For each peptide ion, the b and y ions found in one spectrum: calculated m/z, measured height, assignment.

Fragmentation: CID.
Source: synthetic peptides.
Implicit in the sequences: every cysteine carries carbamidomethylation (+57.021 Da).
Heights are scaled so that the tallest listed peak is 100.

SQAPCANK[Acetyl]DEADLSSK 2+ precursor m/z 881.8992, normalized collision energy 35
<peaks>
287.135:2 "b3"
321.177:2 "y3"
434.261:3 "y4"
549.288:2 "y5"
615.255:1 "b6"
620.325:2 "y6"
729.298:2 "b7"
738.835:100 "y13++"
749.368:3 "y7"
765.330:1 "b14++"
774.354:41 "y14++"
864.395:8 "y8"
899.404:1 "b8"
1014.431:2 "b9"
1034.500:4 "y9"
1143.474:1 "b10"
1148.543:6 "y10"
1214.511:1 "b11"
1219.580:3 "y11"
1329.538:3 "b12"
1379.611:1 "y12"
1442.622:3 "b13"
1476.663:13 "y13"
1529.654:1 "b14"
1547.701:2 "y14"
</peaks>

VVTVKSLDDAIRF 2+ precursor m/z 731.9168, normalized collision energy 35
<peaks>
300.192:8 "b3"
322.187:6 "y2"
399.260:5 "b4"
421.753:9 "b8++"
435.271:4 "y3"
506.309:30 "y4"
527.355:7 "b5"
532.790:19 "y9++"
571.327:9 "b11++"
582.325:9 "y10++"
614.387:8 "b6"
621.336:45 "y5"
632.848:47 "y11++"
649.377:57 "b12++"
682.383:12 "y12++"
736.362:3 "y6"
842.498:30 "b8"
849.446:16 "y7"
936.479:100 "y8"
957.525:11 "b9"
1028.562:3 "b10"
1064.573:39 "y9"
1141.646:5 "b11"
1163.642:6 "y10"
1264.690:10 "y11"
</peaks>

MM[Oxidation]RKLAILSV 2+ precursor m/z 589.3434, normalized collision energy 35
<peaks>
205.118:9 "y2"
318.202:9 "y3"
431.286:39 "y4"
487.288:100 "b8++"
523.823:3 "y9++"
530.804:45 "b9++"
563.279:3 "b4"
676.363:12 "b5"
747.400:15 "b6"
860.484:36 "b7"
973.569:9 "b8"
</peaks>

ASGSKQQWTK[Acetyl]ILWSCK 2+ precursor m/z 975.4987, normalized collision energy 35
<peaks>
303.130:3 "b4"
307.143:12 "y2"
394.175:55 "y3"
431.225:9 "b5"
437.214:1 "b8++"
539.292:1 "y8++"
559.283:21 "b6"
572.791:2 "b10++"
580.255:78 "y4"
629.333:3 "b11++"
685.875:2 "b12++"
687.342:21 "b7"
693.339:100 "y5"
696.361:2 "y10++"
760.390:1 "y11++"
778.915:4 "b13++"
806.423:54 "y6"
822.431:4 "b14++"
824.437:22 "y12++"
867.953:19 "y13++"
873.421:24 "b8"
896.464:16 "y14++"
902.446:8 "b15++"
939.980:11 "y15++"
1077.576:66 "y8"
1144.575:25 "b10"
1257.659:59 "b11"
1263.655:61 "y9"
1370.743:56 "b12"
1391.714:40 "y10"
1519.773:38 "y11"
1556.822:42 "b13"
1643.854:9 "b14"
1647.868:2 "y12"
1803.885:1 "b15"
</peaks>

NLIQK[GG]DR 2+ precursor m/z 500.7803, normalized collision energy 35
<peaks>
175.119:12 "y1"
228.134:25 "b2"
290.146:13 "y2"
330.675:1 "y4++"
341.218:41 "b3"
387.217:16 "y5++"
413.725:3 "b6++"
443.759:38 "y6++"
469.277:6 "b4"
532.284:41 "y3"
660.342:100 "y4"
711.415:8 "b5"
773.426:43 "y5"
826.442:5 "b6"
</peaks>

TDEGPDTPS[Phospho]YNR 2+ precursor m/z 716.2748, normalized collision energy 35
<peaks>
217.082:16 "b2"
289.162:18 "y2"
346.124:26 "b3"
403.146:45 "b4"
452.225:14 "y3"
466.679:3 "y7++"
500.199:11 "b5"
515.206:23 "y8++"
543.716:18 "y9++"
608.238:56 "y10++"
615.226:50 "b6"
619.224:100 "y4"
665.751:16 "y11++"
716.276:2 "y5"
813.326:3 "b8"
817.324:64 "y6"
932.351:18 "y7"
1029.404:49 "y8"
1086.425:57 "y9"
1143.388:3 "b10"
1215.468:3 "y10"
1257.431:3 "b11"
1330.495:1 "y11"
</peaks>

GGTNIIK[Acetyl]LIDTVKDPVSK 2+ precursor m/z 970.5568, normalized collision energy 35
<peaks>
333.213:2 "y3"
430.266:78 "y4"
443.225:6 "b5"
494.769:4 "y9++"
545.293:18 "y5"
556.309:12 "b6"
584.832:2 "b11++"
634.366:3 "b12++"
673.388:19 "y6"
692.906:7 "y12++"
698.414:2 "b13++"
726.414:12 "b7"
755.927:5 "b14++"
772.456:12 "y7"
804.454:9 "b15++"
805.990:13 "y14++"
839.499:33 "b8"
853.988:7 "b16++"
863.011:8 "y15++"
873.504:50 "y8"
897.504:5 "b17++"
913.535:10 "y16++"
942.046:8 "y17++"
952.583:64 "b9"
988.531:51 "y9"
1067.609:19 "b10"
1101.615:47 "y10"
1168.657:7 "b11"
1214.699:42 "y11"
1267.726:8 "b12"
1384.805:32 "y12"
1395.821:5 "b13"
1497.889:21 "y13"
1510.848:100 "b14"
1706.969:10 "b16"
1725.016:1 "y15"
1794.001:7 "b17"
</peaks>

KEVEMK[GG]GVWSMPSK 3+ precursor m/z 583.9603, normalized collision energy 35
<peaks>
234.145:7 "y2"
243.632:3 "b4++"
258.145:4 "b2"
331.198:19 "y3"
357.213:12 "b3"
368.178:9 "y6++"
417.713:4 "y7++"
430.221:8 "b6++"
446.223:2 "y8++"
458.731:3 "b7++"
462.238:11 "y4"
486.256:25 "b4"
508.266:47 "b8++"
549.270:35 "y5"
567.292:12 "y9++"
601.305:14 "b9++"
617.296:27 "b5"
632.812:10 "y10++"
644.821:10 "b10++"
697.334:7 "y11++"
710.342:11 "b11++"
735.349:100 "y6"
746.868:9 "y12++"
758.868:15 "b12++"
802.384:15 "b13++"
811.389:11 "y13++"
834.418:7 "y7"
859.434:8 "b6"
891.439:20 "y8"
916.456:4 "b7"
1015.524:6 "b8"
</peaks>

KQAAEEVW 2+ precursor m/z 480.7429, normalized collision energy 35
<peaks>
205.097:47 "y1"
257.161:1 "b2"
304.166:7 "y2"
328.198:2 "b3"
378.698:4 "b7++"
399.235:4 "b4"
433.208:6 "y3"
528.278:9 "b5"
562.251:3 "y4"
633.288:2 "y5"
657.320:10 "b6"
704.325:2 "y6"
756.389:100 "b7"
</peaks>

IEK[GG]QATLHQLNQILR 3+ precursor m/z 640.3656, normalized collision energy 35
<peaks>
243.134:9 "b2"
288.203:2 "y2"
401.287:3 "y3"
442.769:2 "y7++"
485.272:13 "b3"
511.299:15 "y8++"
518.283:4 "b8++"
529.346:4 "y4"
567.841:8 "y9++"
582.312:7 "b9++"
613.330:6 "b4"
618.365:21 "y10++"
643.389:2 "y5"
653.883:11 "y11++"
684.367:3 "b5"
695.875:2 "b11++"
717.912:11 "y12++"
756.473:14 "y6"
759.905:2 "b12++"
785.415:3 "b6"
816.447:3 "b13++"
838.981:100 "y13++"
872.989:4 "b14++"
884.531:14 "y7"
898.499:3 "b7"
903.503:26 "y14++"
1021.590:5 "y8"
1035.558:2 "b8"
1134.674:1 "y9"
</peaks>

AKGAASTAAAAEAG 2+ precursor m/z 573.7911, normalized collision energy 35
<peaks>
200.139:3 "b2"
276.119:5 "y3"
328.198:4 "b4"
329.680:2 "b8++"
347.156:8 "y4"
399.235:10 "b5"
400.717:8 "b10++"
418.193:10 "y5"
436.235:8 "b11++"
486.267:18 "b6"
489.230:8 "y6"
500.757:77 "b12++"
536.275:100 "b13++"
538.273:3 "y13++"
560.267:6 "y7"
587.315:6 "b7"
658.352:13 "b8"
661.315:4 "y8"
729.389:24 "b9"
748.347:6 "y9"
800.426:34 "b10"
819.384:3 "y10"
871.463:30 "b11"
947.443:4 "y12"
1000.506:36 "b12"
</peaks>

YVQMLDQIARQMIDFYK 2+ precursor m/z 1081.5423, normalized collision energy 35
<peaks>
310.176:4 "y2"
391.198:7 "b3"
457.245:42 "y3"
522.238:5 "b4"
572.271:20 "y4"
586.300:2 "y9++"
609.819:7 "b10++"
635.322:4 "b5"
642.842:3 "y10++"
673.848:23 "b11++"
685.356:10 "y5"
706.871:8 "y11++"
739.368:8 "b12++"
750.349:9 "b6"
764.385:3 "y12++"
795.910:15 "b13++"
816.396:7 "y6"
853.424:9 "b14++"
878.408:13 "b7"
886.447:9 "y14++"
926.958:12 "b15++"
944.455:10 "y7"
950.476:17 "y15++"
991.492:18 "b8"
1000.011:7 "y16++"
1008.490:17 "b16++"
1062.529:26 "b9"
1100.556:10 "y8"
1171.593:17 "y9"
1218.630:26 "b10"
1284.677:6 "y10"
1346.688:19 "b11"
1412.735:33 "y11"
1477.729:21 "b12"
1527.762:10 "y12"
1590.813:43 "b13"
1640.846:6 "y13"
1705.840:100 "b14"
1771.887:4 "y14"
1852.908:25 "b15"
1899.946:2 "y15"
</peaks>

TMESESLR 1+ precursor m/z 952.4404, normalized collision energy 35
<peaks>
362.138:3 "b3"
375.235:30 "y3"
449.170:2 "b4"
504.278:3 "y4"
578.213:3 "b5"
591.310:100 "y5"
665.245:3 "b6"
720.352:9 "y6"
778.329:4 "b7"
851.393:6 "y7"
</peaks>

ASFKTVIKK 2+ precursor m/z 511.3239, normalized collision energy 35
<peaks>
147.113:12 "y1"
275.208:24 "y2"
388.292:12 "y3"
432.289:65 "y7++"
434.240:18 "b4"
438.271:12 "b8++"
475.805:47 "y8++"
487.360:35 "y4"
535.287:12 "b5"
588.408:53 "y5"
634.356:35 "b6"
716.503:29 "y6"
747.440:100 "b7"
863.571:12 "y7"
875.535:76 "b8"
</peaks>